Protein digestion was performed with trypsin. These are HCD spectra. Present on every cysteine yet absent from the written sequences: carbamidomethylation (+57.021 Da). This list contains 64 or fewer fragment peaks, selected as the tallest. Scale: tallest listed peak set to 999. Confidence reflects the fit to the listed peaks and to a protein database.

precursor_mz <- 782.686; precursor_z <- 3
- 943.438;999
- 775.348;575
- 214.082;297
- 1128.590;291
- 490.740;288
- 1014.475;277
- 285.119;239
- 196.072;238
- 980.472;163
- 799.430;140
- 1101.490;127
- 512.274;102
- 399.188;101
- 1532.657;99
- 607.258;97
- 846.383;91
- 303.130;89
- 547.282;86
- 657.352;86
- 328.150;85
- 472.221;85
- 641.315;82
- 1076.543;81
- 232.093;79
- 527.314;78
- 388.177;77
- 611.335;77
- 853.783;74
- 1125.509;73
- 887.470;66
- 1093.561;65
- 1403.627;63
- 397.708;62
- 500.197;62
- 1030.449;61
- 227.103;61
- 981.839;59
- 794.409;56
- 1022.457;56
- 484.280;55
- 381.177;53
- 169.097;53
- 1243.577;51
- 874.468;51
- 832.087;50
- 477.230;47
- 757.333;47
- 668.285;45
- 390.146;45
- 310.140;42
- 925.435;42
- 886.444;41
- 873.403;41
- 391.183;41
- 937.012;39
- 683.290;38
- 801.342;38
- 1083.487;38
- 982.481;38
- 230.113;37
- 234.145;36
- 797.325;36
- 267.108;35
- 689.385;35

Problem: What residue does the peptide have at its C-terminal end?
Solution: Lysine [K].

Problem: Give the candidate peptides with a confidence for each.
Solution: (carb)-STAPETAIECTQAPAPASEDEK [0.99]

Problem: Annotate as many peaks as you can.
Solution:
  391.183 y3+
  607.258 y5+
  775.348 y7+
  388.177 y7++
  846.383 y8+
  472.221 y9++
  1014.475 y10+
  1243.577 y12+
  1532.657 y14+
  1022.457 y19++
  232.093 b2+
  303.130 b3+
  943.438 b9+
  757.333 y7-H2O+
  1125.509 y11-NH3+
  214.082 b2-H2O+
  285.119 b3-H2O+
  925.435 b9-H2O+
  169.097 int(AP)
  227.103 int(PE)
  230.113 int(TQ)
  310.140 int(PET-H2O)
  328.150 int(PET)
  390.146 int(CTQ)
  399.188 int(TAPE)
  500.197 int(PASED)
  512.274 int(PETAI)
  641.315 int(PETAIE)

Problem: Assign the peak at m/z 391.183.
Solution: The signal at m/z 391.183 is annotated y3+: the last 3 residues (DEK), charge 1+.

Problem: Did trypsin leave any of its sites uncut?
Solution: None present.